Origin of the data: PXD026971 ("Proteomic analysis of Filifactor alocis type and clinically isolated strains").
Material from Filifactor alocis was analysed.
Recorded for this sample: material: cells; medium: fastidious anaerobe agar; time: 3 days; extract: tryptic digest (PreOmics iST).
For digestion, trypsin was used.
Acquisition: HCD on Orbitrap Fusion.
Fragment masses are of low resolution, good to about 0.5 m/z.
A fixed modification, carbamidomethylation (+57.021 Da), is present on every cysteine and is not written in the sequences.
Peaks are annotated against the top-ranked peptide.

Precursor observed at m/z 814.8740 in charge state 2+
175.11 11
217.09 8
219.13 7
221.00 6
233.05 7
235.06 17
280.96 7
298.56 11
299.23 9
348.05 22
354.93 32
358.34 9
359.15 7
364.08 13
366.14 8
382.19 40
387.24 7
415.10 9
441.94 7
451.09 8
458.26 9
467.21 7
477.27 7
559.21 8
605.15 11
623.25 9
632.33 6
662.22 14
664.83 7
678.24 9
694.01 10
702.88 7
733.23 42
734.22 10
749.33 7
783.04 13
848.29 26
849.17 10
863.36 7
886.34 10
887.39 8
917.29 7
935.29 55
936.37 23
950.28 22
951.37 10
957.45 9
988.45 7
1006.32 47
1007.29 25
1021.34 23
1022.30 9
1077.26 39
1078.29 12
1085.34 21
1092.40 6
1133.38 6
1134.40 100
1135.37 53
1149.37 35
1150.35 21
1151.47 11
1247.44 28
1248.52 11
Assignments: 175.11 [y1 +R], 662.22 [y6], 733.23 [y7 +A], 848.29 [y8 +N(deam)], 935.29 [y9 +S], 1006.32 [y10 +A], 1077.26 [y11 +A], 1134.40 [y12 +G], 1247.44 [y13 +I], 235.06 [b2 +FS], 382.19 [b3 +M(ox)], 623.25 [b6 +IGA], 917.29 [y9-H2O], 988.45 [y10-H2O], 217.09 [b2-H2O], 364.08 [b3-H2O], 477.27 [b4-H2O], 950.28 [b10-NH3], 467.21 [a4], 605.15 [y5 or b6-H2O], 734.22 [y7 M+1], 849.17 [y8 M+1], 936.37 [y9 M+1], 951.37 [b10-NH3 M+1], 1078.29 [y11 M+1], 1135.37 [y12 M+1], 1248.52 [y13 M+1]
Peptide call: FSM(ox)IGAASN(deam)AGGEMLR
P(correct): 98%
Mods: oxidation on M3 and deamidation on N9
Theoretical neutral mass: 1627.7334 Da
Protein's organism: Filifactor alocis